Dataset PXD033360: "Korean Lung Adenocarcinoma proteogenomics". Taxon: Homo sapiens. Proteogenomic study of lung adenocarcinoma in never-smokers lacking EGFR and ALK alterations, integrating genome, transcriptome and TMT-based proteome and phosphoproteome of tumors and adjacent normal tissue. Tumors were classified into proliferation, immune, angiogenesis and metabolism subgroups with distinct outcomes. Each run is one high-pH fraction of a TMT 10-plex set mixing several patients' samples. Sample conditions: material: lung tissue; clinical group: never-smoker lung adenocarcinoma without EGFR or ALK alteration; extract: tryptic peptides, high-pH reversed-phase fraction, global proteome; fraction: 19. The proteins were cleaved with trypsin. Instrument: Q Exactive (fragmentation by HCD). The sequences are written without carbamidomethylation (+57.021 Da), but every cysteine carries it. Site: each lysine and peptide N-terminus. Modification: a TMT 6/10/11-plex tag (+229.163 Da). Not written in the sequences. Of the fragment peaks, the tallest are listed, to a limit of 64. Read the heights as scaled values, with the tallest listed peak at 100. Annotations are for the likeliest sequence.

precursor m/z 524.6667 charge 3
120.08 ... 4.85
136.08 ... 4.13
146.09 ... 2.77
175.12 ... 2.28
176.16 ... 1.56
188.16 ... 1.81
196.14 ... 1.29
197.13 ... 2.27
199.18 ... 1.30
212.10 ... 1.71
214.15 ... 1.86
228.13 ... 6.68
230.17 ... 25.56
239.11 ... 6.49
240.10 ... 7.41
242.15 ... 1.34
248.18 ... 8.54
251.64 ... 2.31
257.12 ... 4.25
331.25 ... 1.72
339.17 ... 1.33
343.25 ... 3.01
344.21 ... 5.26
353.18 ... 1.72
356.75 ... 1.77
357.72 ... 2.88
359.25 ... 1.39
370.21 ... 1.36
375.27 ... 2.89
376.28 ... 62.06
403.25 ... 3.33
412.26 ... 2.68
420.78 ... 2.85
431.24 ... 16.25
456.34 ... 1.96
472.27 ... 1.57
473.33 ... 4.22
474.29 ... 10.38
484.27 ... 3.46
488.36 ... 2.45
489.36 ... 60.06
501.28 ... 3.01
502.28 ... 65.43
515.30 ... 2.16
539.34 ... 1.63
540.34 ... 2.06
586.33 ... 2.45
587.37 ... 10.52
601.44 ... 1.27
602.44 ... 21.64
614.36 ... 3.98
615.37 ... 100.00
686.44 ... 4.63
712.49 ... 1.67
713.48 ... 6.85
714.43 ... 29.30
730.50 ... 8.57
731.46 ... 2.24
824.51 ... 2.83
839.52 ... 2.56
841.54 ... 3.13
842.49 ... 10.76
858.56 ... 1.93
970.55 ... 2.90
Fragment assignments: 376.28 = y1 +K, 489.36 = y2 +I, 602.44 = y3 +L, 730.50 = y4 +Q, 858.56 = y5 +Q, 344.21 = b1 +N, 431.24 = b2 +S, 502.28 = b3 +A, 615.37 = b4 +L, 714.43 = b5 +V, 842.49 = b6 +Q, 970.55 = b7 +Q, 359.25 = y1-17, 712.49 = y4-18, 713.48 = y4-17, 841.54 = y5-17, 484.27 = b3-18, 403.25 = a2, 474.29 = a3, 587.37 = a4, 686.44 = a5, 214.15 = internal QL-28, 228.13 = internal VQ, 242.15 = internal QL, 257.12 = internal QQ, 370.21 = internal QQL, 230.17 = cleaved tag
ID: NSALVQQLIK - 99%
Mods: only the fixed ones | Theoretical neutral mass: 1570.9812 Da | Precursor error: -1.9 ppm | Intensity explained: 82% | Cleavages seen: 9 of 9 | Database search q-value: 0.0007 | Protein's organism: Homo sapiens | Neutral mass: 1570.978 Da | Termini: one end was not made by the enzyme | Stretches of unproven order: none